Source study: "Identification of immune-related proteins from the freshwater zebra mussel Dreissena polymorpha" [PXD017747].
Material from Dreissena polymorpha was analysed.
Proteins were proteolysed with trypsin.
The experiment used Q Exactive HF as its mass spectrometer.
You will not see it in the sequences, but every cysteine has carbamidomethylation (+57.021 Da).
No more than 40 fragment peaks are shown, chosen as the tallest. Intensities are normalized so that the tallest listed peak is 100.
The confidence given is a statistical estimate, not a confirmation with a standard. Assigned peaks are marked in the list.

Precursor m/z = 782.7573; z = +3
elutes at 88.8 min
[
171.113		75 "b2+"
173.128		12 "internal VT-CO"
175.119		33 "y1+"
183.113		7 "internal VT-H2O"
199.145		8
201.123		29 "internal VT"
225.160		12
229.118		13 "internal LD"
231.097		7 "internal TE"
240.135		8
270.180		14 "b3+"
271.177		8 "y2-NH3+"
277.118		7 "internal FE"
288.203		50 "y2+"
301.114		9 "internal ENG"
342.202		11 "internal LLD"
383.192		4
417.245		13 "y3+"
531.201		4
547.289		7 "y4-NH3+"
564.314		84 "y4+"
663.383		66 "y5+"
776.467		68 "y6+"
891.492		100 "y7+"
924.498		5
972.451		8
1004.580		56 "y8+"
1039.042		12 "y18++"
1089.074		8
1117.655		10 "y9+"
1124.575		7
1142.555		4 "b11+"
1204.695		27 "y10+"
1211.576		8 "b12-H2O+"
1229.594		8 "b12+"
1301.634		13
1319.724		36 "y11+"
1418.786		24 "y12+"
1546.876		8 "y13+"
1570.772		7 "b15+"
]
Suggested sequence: VAVTENGEKVDSLLDLVFELR, 0.99
PTMs: none | Protein's organism: Dreissena polymorpha | Residues the ladder does not order: V1-A2, T4-E8